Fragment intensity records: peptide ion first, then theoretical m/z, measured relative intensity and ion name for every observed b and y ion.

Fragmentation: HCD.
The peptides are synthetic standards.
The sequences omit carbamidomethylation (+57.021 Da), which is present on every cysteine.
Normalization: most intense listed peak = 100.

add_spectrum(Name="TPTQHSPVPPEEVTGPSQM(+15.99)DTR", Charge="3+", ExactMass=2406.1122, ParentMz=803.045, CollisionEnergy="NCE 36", mz_values=[175.119,199.108,276.167,375.182,391.194,424.717,425.690,428.214,454.201,473.243,521.769,538.229,565.273,586.291,650.812,652.305,666.288,749.358,753.320,780.354,848.426,850.372,907.394,1008.441,1107.510,1236.552,1300.617,1462.648], intensity_values=[10,13,74,3,8,9,25,4,19,10,3,3,16,8,8,39,7,11,14,27,100,31,43,37,10,4,7,3], annotation=["y1","b2","y2","b7 2+","y3","b8 2+","y7 2+","b4","y8 2+","b9 2+","b10 2+","y4","b5","b11 2+","b12 2+","b6","y5","b7","y6","y14 2+","b8","y7","y8","y9","y10","y11","b12","y13"])

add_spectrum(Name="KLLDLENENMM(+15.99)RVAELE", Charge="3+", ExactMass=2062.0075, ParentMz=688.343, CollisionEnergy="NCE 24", mz_values=[148.060,242.186,261.145,355.270,390.187,413.737,461.224,470.297,478.258,497.738,535.280,554.760,560.293,583.381,600.800,674.318,712.424,716.394,752.368,801.903,826.467,837.421,863.429,901.942,955.509,958.484,994.470,1069.552,1108.513], intensity_values=[41,1,32,1,3,1,2,3,2,1,4,1,1,2,3,1,3,3,5,14,2,27,4,100,3,41,2,2,1], annotation=["y1","b2","y2","b3","y3","b7 2+","y4","b4","b8 2+","y8 2+","b9 2+","y9 2+","y5","b5","b10 2+","b11 2+","b6","y6","b12 2+","b13 2+","b7","b14 2+","y7","b15 2+","b8","b16 2+","y8","b9","y9"])

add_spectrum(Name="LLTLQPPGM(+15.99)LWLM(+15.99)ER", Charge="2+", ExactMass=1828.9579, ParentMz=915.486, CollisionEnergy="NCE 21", mz_values=[175.119,227.175,304.162,328.223,441.307,451.197,564.281,569.366,582.781,631.307,666.419,695.336,750.360,751.878,802.402,863.444,1067.501,1080.612,1164.554,1261.607,1266.692,1389.665], intensity_values=[1,2,1,9,8,2,2,49,1,65,3,5,2,4,7,1,1,1,7,100,1,5], annotation=["y1","b2","y2","b3","b4","y3","y4","b5","y9 2+","y10 2+","b6","y11 2+","y5","y12 2+","y13 2+","y6","y8","b10","y9","y10","b11","y11"])

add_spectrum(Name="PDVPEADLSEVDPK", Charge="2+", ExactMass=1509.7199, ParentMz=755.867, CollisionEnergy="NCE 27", mz_values=[147.113,213.087,244.166,312.155,409.208,538.251,600.293,649.827,674.336,787.420,902.447,973.484,1102.526,1199.579,1267.569,1298.647], intensity_values=[12,96,57,72,5,5,35,9,7,7,8,10,8,100,14,6], annotation=["y1","b2","y2","b3","b4","b5","y11 2+","y12 2+","y6","y7","y8","y9","y10","y11","b12","y12"])

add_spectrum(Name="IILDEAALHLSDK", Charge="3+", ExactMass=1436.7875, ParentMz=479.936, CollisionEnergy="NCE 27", mz_values=[147.113,227.175,262.140,300.161,340.259,349.172,356.703,392.222,427.740,462.256,492.261,549.775,599.315,606.317,662.859,712.399,726.403,783.436,854.473,976.546,983.516,1098.543,1211.627], intensity_values=[3,30,3,1,1,7,1,1,4,6,13,28,14,100,16,11,1,15,14,1,11,13,1], annotation=["y1","b2","y2","y5 2+","b3","y3","y6 2+","y7 2+","y8 2+","y4","y9 2+","y10 2+","y5","y11 2+","y12 2+","y6","b7","y7","y8","b9","y9","y10","y11"])

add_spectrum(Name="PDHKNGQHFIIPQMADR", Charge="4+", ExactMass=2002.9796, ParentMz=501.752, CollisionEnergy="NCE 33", mz_values=[175.119,213.087,290.146,350.146,354.502,359.171,361.183,457.715,478.241,492.223,531.249,587.791,620.282,644.333,717.335], intensity_values=[54,4,6,9,4,28,49,22,5,97,66,100,28,52,51], annotation=["y1","b2","y2","b3","b9 3+","y6 2+","y3","b8 2+","b4","y4","b9 2+","b10 2+","y5","b11 2+","y6"])

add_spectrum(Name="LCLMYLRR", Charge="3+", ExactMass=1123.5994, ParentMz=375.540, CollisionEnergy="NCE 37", mz_values=[175.119,222.656,274.122,304.187,331.220,369.708,387.206,426.250,444.304,506.265,607.367,738.408,851.492], intensity_values=[100,2,43,10,4,29,1,38,7,38,15,14,1], annotation=["y1","y3 2+","b2","y4 2+","y2","y5 2+","b3","y6 2+","y3","y7 2+","y4","y5","y6"])

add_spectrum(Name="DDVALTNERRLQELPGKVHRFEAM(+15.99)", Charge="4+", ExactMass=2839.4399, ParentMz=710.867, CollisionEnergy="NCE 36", mz_values=[166.053,231.061,237.090,330.130,401.167,403.684,453.219,513.201,514.262,517.266,545.777,585.797,594.303,650.845,661.695,669.302,679.036,706.368,724.722,770.889,776.406,776.756,806.361,814.101,825.779,827.431,837.780,868.793,892.472,904.469,913.988,968.516,1018.050,1187.599], intensity_values=[100,54,38,42,25,50,20,2,6,7,2,8,12,4,9,23,18,14,15,54,4,12,50,3,4,34,8,40,18,34,14,51,7,3], annotation=["y1","b2","y2","b3","b4","y6 2+","y7 2+","y4","b13 3+","y8 2+","y9 2+","b10 2+","y10 2+","y11 2+","y16 3+","y5","b18 3+","b12 2+","b19 3+","b13 2+","y19 3+","b20 3+","y6","y20 3+","b21 3+","b14 2+","y21 3+","b22 3+","b23 3+","b16 2+","y15 2+","b17 2+","b18 2+","y10"])

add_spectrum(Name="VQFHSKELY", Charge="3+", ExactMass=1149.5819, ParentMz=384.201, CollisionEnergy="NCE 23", mz_values=[182.081,228.134,256.634,295.165,375.203,388.701,428.719,462.235,485.261,526.264,552.303,639.335,776.394,856.431,923.462], intensity_values=[51,15,6,8,3,18,5,85,12,100,5,23,10,3,1], annotation=["y1","b2","b4 2+","y2","b3","y6 2+","b7 2+","y7 2+","b8 2+","y8 2+","y4","y5","y6","b7","y7"])